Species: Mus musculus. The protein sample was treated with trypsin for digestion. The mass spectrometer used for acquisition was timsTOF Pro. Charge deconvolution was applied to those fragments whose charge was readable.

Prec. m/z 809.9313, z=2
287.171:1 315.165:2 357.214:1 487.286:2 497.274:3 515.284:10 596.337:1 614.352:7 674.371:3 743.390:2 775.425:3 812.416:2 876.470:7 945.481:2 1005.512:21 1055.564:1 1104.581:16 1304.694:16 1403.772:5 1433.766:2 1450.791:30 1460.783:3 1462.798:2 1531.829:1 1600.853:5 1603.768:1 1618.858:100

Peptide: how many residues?
It contains 15 residues.

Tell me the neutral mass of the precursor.
1617.848 Da, from (m/z − 1.00728) × 2.

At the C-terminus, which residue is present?
Residue: lysine (K).

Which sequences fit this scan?
SAGVK[Lactyl]VETTEDLVAK
Match confidence: good, 90%
Alternatives: -

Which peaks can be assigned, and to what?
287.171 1 a4
315.165 2 b4
357.214 1 int. GVK[Lactyl]
487.286 2 a5
497.274 3 b5-H2O
515.284 10 b5
596.337 1 b6-H2O
614.352 7 b6
674.371 3 y6
743.390 2 b7
775.425 3 y7
812.416 2 ?
876.470 7 y8
945.481 2 b9
1005.512 21 y9
1055.564 1 ?
1104.581 16 y10
1304.694 16 y11
1403.772 5 y12
1433.766 2 ?
1450.791 30 ?
1460.783 3 y13
1462.798 2 ?
1531.829 1 y14
1600.853 5 ?
1603.768 1 ?
1618.858 100 parent